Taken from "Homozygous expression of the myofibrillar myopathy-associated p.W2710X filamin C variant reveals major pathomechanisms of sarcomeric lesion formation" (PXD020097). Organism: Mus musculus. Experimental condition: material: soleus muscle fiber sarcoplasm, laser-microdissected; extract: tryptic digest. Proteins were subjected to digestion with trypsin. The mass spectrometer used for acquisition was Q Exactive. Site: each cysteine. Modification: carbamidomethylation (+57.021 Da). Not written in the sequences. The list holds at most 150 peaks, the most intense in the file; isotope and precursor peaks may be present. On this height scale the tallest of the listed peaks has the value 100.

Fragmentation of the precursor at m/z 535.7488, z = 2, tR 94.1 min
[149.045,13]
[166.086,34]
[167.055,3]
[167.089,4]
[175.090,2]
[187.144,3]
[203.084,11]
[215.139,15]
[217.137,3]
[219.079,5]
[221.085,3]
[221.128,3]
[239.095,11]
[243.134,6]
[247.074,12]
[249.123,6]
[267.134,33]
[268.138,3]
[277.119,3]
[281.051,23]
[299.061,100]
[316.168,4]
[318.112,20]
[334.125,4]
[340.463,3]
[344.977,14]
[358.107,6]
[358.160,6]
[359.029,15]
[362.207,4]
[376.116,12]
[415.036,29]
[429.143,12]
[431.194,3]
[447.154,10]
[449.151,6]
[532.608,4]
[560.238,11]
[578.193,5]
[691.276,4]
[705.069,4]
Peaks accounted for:
ion	m/z
y1	166.09
y1 isotope	167.09
a2	215.14
b2	243.13
y2-H2O	249.12
y2	267.13
y2 isotope	268.14
int(AML)	316.17
int(DMA)	318.11
int(MAM)	334.13
int(EDM-H2O)	358.11
b3	358.16
y3-H2O	362.21
int(EDM)	376.12
int(EDMA)	447.15
int(DMAM)	449.15
b5	560.24
b6	691.28
Top hit: IEDMAMLTF
Chance of being right: 99%
Runners-up: none
Mods: none; Chemical formula: C47H75N9O15S2; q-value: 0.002; Measured neutral mass: 1069.483 Da; Peptide ends: one end was not made by the enzyme